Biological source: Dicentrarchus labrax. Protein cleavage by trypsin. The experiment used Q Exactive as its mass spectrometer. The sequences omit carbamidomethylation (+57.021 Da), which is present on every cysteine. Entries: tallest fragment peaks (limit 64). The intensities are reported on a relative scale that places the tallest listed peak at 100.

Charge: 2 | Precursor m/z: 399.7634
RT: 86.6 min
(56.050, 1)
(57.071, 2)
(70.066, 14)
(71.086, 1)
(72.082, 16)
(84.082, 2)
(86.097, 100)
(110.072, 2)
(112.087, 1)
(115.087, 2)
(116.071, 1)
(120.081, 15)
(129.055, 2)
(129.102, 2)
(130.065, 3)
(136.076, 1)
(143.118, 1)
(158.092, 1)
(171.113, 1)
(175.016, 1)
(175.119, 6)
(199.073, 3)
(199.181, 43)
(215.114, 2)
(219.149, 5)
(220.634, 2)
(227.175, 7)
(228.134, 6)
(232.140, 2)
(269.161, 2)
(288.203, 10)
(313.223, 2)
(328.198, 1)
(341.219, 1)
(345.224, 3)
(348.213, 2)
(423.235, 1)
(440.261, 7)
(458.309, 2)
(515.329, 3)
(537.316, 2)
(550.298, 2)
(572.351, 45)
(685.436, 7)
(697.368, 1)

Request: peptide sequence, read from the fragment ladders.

Precursor: m/z 399.7634; charge: 2+; neutral mass: 797.512 Da.

y ions in order from the C-terminus, measured from water plus a proton (19.018):
y1 175.119: +156.101 = R
y2 232.140: +57.021 = G
y3 345.224: +113.084 = L/I
y4 458.309: +113.085 = L/I
y5 515.329: +57.020 = G
y6 572.351: +57.022 = G
y7 685.436: +113.085 = L/I
Last y ion to whole peptide (MH+): 113.08 = L/I

From a start of one proton (1.007), the b ions read from the N-terminal end:
b2 227.175: +226.168 = possibly L/I + L/I
b? 341.219: +114.044 = possibly N, or G + G

Matched peptide: LLGGLLGR. Calculated mass: 797.512 Da. Note that the steps do not separate L from I.

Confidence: 0.98
Fragment ions:
- 175.119: y1
- 232.140: y2
- 345.224: y3
- 458.309: y4
- 515.329: y5
- 572.351: y6
- 685.436: y7
- 227.175: b2
- 341.219: b4
- 158.092: y1-NH3
- 215.114: y2-NH3
- 328.198: y3-NH3
- 199.181: a2
- 313.223: a4
- 143.118: int LG-CO
- 171.113: int LG
- 228.134: int LGG
- 86.097: Imm-L/I
- 112.087: Imm-R-NH3